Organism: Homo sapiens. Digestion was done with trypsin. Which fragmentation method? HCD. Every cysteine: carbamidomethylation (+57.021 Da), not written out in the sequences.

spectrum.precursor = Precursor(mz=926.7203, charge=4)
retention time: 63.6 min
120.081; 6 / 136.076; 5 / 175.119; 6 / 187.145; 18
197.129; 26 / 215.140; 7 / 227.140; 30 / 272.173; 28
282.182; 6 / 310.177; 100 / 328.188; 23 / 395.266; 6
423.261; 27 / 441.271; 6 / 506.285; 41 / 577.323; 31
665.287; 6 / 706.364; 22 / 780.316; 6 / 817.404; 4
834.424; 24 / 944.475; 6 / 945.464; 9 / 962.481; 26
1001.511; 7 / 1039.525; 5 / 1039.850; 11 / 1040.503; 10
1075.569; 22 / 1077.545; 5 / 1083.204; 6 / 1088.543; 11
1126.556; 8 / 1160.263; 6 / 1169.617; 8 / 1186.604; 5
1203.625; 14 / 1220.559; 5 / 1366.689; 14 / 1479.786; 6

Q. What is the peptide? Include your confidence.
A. {"(+42.01)-ALTLFDTDEYRPPVWKSYLYQLQQEAPHPR": 0.99}

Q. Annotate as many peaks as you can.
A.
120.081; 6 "imm(F)" / 136.076; 5 "imm(Y)" / 175.119; 6 "y1" / 187.145; 18 "internal LT-CO"
197.129; 26 "internal PV" / 215.140; 7 "internal LT" / 227.140; 30 "b2" / 272.173; 28 "y2"
282.182; 6 "unassigned" / 310.177; 100 "b3-H2O" / 328.188; 23 "b3" / 395.266; 6 "unassigned"
423.261; 27 "b4-H2O" / 441.271; 6 "b4" / 506.285; 41 "y4" / 577.323; 31 "y5"
665.287; 6 "unassigned" / 706.364; 22 "y6" / 780.316; 6 "unassigned" / 817.404; 4 "y7-NH3"
834.424; 24 "y7" / 944.475; 6 "y8-H2O" / 945.464; 9 "y8-NH3" / 962.481; 26 "y8"
1001.511; 7 "unassigned" / 1039.525; 5 "y25 3+" / 1039.850; 11 "y25 3+ isotope" / 1040.503; 10 "unassigned"
1075.569; 22 "y9" / 1077.545; 5 "unassigned" / 1083.204; 6 "unassigned" / 1088.543; 11 "y26 3+"
1126.556; 8 "unassigned" / 1160.263; 6 "unassigned" / 1169.617; 8 "unassigned" / 1186.604; 5 "y10-NH3"
1203.625; 14 "y10" / 1220.559; 5 "unassigned" / 1366.689; 14 "y11" / 1479.786; 6 "y12"

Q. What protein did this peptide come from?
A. N-chimaerin (CHN1, P15882), residues 2 to 31.

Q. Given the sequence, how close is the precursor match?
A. Error +1.4 ppm vs. calculated m/z 926.7190.

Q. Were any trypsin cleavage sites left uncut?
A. 1, after K16.

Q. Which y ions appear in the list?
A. y1, y2, y4, y5, y6, y7, y8, y9, y10, y11, y12, y25 and y26.